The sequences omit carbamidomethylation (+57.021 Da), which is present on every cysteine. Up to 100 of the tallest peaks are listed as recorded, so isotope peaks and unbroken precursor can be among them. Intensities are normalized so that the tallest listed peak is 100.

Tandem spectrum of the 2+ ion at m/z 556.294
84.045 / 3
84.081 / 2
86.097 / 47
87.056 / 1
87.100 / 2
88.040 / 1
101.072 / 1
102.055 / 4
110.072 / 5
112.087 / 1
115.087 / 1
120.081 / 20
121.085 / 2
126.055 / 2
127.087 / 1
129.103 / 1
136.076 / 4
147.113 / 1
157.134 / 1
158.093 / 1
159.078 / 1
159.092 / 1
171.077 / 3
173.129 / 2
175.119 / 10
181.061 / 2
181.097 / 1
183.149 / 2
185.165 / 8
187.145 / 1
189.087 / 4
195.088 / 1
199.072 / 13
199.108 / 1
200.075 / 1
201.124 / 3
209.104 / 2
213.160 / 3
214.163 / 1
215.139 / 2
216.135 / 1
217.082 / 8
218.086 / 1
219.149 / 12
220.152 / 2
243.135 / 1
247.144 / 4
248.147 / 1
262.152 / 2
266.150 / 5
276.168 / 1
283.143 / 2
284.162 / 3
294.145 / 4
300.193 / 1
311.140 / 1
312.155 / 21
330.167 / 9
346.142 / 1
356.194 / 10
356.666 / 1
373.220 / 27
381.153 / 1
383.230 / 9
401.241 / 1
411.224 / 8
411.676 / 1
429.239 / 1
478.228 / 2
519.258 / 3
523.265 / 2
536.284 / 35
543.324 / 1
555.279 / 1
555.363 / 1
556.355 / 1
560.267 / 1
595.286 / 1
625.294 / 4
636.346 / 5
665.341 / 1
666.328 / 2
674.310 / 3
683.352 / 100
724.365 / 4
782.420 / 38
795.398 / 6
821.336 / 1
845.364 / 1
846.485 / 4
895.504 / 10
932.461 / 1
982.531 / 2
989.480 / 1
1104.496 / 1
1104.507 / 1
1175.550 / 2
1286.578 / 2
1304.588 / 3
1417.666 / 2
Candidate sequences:
* ESLVFYPTR (prob. 0.99)
Modifications: none
Molecular formula: C52H78N12O15
Theoretical neutral mass: 1110.5710 Da
Matched intensity: 80%
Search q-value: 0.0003
Taxon: Enterobacter cloacae
Measured neutral mass: 1110.573 Da
Stretches of unproven order: none
Labelled peaks:
m/z 175.119: y1
m/z 276.168: y2
m/z 373.220: y3
m/z 536.284: y4
m/z 683.352: y5
m/z 782.420: y6
m/z 895.504: y7
m/z 982.531: y8
m/z 217.082: b2
m/z 330.167: b3
m/z 429.239: b4
m/z 158.093: y1-NH3
m/z 356.194: y3-NH3
m/z 519.258: y4-NH3
m/z 665.341: y5-H2O
m/z 666.328: y5-NH3
m/z 199.072: b2-H2O
m/z 312.155: b3-H2O
m/z 411.224: b4-H2O
m/z 102.055: a1
m/z 189.087: a2
m/z 401.241: a4
m/z 173.129: int SL-CO
m/z 181.097: int PT-H2O
m/z 185.165: int LV-CO
m/z 199.108: int PT
m/z 201.124: int SL
m/z 213.160: int LV
m/z 219.149: int VF-CO
m/z 247.144: int VF
m/z 283.143: int FY-CO
m/z 300.193: int SLV
m/z 311.140: int FY
m/z 84.045: imm(E-H2O)
m/z 86.097: imm(L/I)
m/z 112.087: imm(R-NH3)
m/z 120.081: imm(F)
m/z 136.076: imm(Y)
m/z 87.100: imm(L/I) M+1
m/z 121.085: imm(F) M+1
m/z 200.075: b2-H2O M+1
m/z 214.163: int LV M+1
m/z 218.086: b2 M+1
m/z 220.152: int VF-CO M+1
m/z 248.147: int VF M+1

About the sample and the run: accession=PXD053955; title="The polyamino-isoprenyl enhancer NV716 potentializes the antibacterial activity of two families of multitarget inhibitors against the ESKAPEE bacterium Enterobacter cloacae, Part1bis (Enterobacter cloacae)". The material is from Enterobacter cloacae. Sample conditions: strain: ATCC 23355; material: cell lysate; extract: streptavidin enrichment of click-labelled proteins. The digesting enzyme was trypsin. For these measurements the instrument was Q Exactive Plus. Fragment m/z values are singly charged equivalents where a charge could be assigned, and as recorded otherwise.